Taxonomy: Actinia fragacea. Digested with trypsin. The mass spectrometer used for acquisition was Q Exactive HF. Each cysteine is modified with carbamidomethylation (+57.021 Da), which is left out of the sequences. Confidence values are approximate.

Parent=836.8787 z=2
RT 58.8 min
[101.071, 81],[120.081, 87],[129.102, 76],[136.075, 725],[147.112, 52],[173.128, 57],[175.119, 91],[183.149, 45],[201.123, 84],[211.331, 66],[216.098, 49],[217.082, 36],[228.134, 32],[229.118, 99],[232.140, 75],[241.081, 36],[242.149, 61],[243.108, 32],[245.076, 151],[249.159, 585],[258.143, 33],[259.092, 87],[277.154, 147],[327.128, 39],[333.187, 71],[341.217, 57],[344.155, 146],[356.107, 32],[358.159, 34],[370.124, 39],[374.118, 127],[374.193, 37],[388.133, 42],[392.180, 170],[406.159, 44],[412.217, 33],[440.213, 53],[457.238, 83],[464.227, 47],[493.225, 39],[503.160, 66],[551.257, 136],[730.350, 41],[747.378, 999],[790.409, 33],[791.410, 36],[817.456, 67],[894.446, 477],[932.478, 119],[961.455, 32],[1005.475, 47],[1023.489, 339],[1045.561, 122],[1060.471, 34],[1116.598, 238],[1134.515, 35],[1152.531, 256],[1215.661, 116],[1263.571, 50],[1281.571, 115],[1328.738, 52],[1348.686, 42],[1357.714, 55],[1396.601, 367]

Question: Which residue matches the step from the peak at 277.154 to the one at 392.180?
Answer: The distance between the peaks is 115.026, which fits the residue mass of aspartate (D), 115.027.

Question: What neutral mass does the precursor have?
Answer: 1671.743 Da, the result of (m/z minus 1.00728) times 2.

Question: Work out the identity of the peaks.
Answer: 175.119 is y1+ | 232.140 is y2+ | 333.187 is y3+ | 464.227 is y4+ | 551.257 is y5+ | 747.378 is y7+ | 374.193 is y7++ | 894.446 is y8+ | 1023.489 is y9+ | 1152.531 is y10+ | 1281.571 is y11+ | 1396.601 is y12+ | 277.154 is b2+ | 392.180 is b3+ | 730.350 is y7-NH3+ | 1005.475 is y9-H2O+ | 1134.515 is y10-H2O+ | 1263.571 is y11-H2O+ | 249.159 is a2+ | 201.123 is internal-LD-CO | 217.082 is internal-DE-CO | 229.118 is internal-LD | 241.081 is internal-EE-H2O | 245.076 is internal-DE | 259.092 is internal-EE | 356.107 is internal-DEE-H2O | 358.159 is internal-LDE | 370.124 is internal-EEE-H2O | 374.118 is internal-DEE | 388.133 is internal-EEE | 406.159 is internal-EEF | 503.160 is internal-DEEE | 120.081 is imm F | 136.075 is imm Y

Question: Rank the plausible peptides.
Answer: YLDEEEFPVSMTGR
Conf.: 99%
Next best: none close

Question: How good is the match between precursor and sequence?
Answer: That is an error of -1.3 ppm, since the calculated m/z is 836.8798.

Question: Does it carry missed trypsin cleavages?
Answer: No, none.

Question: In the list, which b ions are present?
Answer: b2 and b3.